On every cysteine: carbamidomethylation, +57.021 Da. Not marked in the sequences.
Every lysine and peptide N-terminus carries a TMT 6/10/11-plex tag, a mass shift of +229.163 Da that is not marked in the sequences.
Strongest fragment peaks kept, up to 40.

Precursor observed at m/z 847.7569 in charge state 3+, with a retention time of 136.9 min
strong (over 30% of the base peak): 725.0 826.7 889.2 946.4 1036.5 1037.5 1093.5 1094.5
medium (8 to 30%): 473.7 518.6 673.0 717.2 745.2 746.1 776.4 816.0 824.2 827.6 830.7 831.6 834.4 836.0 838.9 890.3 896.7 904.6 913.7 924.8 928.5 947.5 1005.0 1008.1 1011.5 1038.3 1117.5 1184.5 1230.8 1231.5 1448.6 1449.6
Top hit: VVCGMLGFPSEVPVDSHYYR
Match probability: 90%
Other contenders: none
Modified residues: only the fixed ones
Calculated monoisotopic mass: 2540.2395 Da
Precursor error: +3.7 ppm
Explained intensity: 57%
Bonds covered: 6 of 19
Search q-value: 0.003
From protein: Lysyl oxidase homolog 4 (LOXL4, Q96JB6)
Position in protein: 202-221
Taxon: Homo sapiens
Precursor neutral mass: 2540.249 Da
Residues the ladder does not order: V1-M5, P9-V12, P13-Y19
Fragment annotation: 473.7 [b7++], 518.6 [y8++], 725.0 [y12++], 776.4 [b5+], 826.7 [y14++], 946.4 [b7+], 947.5 [b7+ M+1], 1036.5 [y8+], 1037.5 [y8+ M+1], 1093.5 [b8+], 1094.5 [b8+ M+1], 1117.5 [y9-H2O+], 1184.5 [b19++], 1448.6 [y12+], 1449.6 [y12+ M+1]

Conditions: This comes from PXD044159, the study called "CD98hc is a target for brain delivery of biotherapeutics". Sample from Homo sapiens. Cleaved with trypsin. MS2 spectra: CID, acquired on Orbitrap Fusion. Expect fragment mass errors of up to 0.5 m/z.